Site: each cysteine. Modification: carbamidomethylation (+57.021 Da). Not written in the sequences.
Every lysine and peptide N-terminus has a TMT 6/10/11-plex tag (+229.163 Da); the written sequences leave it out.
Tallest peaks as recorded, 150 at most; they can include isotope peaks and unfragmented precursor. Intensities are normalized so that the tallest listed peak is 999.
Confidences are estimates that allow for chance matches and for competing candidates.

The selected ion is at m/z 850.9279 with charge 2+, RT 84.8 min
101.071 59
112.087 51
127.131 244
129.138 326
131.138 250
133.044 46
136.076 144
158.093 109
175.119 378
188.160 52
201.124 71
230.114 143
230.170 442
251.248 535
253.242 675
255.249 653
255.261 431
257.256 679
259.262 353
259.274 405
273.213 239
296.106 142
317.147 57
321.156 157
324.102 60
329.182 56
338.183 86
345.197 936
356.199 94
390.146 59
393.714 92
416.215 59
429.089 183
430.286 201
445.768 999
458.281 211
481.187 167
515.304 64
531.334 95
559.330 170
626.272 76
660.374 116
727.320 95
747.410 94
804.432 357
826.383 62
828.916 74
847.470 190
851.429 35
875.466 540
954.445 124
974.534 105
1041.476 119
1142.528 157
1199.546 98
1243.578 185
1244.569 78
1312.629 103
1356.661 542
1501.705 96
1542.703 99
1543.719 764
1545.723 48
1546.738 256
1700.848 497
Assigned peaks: 175.119 y1, 338.183 y2, 626.272 y4, 727.320 y5, 826.383 y6, 954.445 y8, 1041.476 y9, 1142.528 y10, 1243.578 y11, 1356.661 y12, 345.197 b1, 458.281 b2, 559.330 b3, 660.374 b4, 747.410 b5, 804.432 b6, 875.466 b7, 974.534 b8, 158.093 y1-NH3, 321.156 y2-NH3, 481.187 y3-NH3, 430.286 a2, 531.334 a3, 847.470 a7, 1700.848 precursor, 317.147 internal TSGA, 329.182 internal VTQ, 390.146 internal TQC, 101.071 Imm-Q, 112.087 Imm-R-NH3, 133.044 Imm-C(cam), 136.076 Imm-Y, 230.170 tag ion, 127.131 reporter, 129.138 reporter, 131.138 reporter
Peptide candidates:
* DLTTSGAVTQCYR (firm)
Matched intensity: 50% | Protein: 60S ribosomal protein L18a (A0A3Q2DED9) | Position in protein: 99-111 | Order taken from the database: Q10-C11

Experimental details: The sample analysed here came from Cyprinodon variegatus. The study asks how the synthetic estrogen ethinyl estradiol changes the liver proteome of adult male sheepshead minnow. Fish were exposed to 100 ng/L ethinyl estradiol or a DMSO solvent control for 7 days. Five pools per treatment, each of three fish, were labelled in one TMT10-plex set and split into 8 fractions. Sample conditions: run type: fraction series; material: liver; sex: male; TMT mix: 5 ethinyl estradiol 100 ng/L pools and 5 solvent control (DMSO) pools; time: 7 days exposure. Digestion enzyme: trypsin. Measured on LTQ Orbitrap Elite.